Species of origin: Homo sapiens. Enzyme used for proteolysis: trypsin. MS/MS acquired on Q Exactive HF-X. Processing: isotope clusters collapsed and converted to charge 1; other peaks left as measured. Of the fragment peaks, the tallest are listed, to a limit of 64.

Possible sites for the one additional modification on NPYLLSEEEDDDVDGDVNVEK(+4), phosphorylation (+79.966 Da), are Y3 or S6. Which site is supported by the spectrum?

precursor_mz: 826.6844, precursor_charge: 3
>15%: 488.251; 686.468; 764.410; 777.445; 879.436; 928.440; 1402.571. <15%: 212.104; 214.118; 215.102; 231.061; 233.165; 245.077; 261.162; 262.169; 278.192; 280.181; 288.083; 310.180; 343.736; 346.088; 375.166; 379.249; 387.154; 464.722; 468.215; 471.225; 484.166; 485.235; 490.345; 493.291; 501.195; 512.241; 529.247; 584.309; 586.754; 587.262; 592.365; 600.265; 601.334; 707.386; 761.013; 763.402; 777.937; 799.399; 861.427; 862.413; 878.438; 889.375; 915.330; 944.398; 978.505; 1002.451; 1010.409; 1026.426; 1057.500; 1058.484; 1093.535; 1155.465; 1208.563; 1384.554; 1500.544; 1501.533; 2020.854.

The modification is on S6: NPYLLS(ph)EEEDDDVDGDVNVEK(+4). S6 fits b3 at 375.166, b4 at 488.251 and b5 at 601.334; the alternative, Y3, fails to.

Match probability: 99%
Ions assigned: 879.436 = y8, 764.410 = y7, 928.440 = b8-H3PO4, 1402.571 = b12-H3PO4, 488.251 = b4, 375.166 = b3, 592.365 = y5, 493.291 = y4, 346.088 = int. DDD, 231.061 = int. DD, 978.505 = y9, 799.399 = b7-H3PO4, 1093.535 = y10, 862.413 = y8-NH3, 1155.465 = b9, 262.169 = y2-H2O, 280.181 = y2, 1208.563 = y11, 1500.544 = b12, 861.427 = y8-H2O, 601.334 = b5, 214.118 = int. VN, 584.309 = b5-NH3, 215.102 = int. DV, 1026.426 = b8, 471.225 = b4-NH3, 379.249 = y3, 212.104 = b2, 245.077 = int. ED, 707.386 = y6, 387.154 = int. DVDG, 288.083 = int. DGD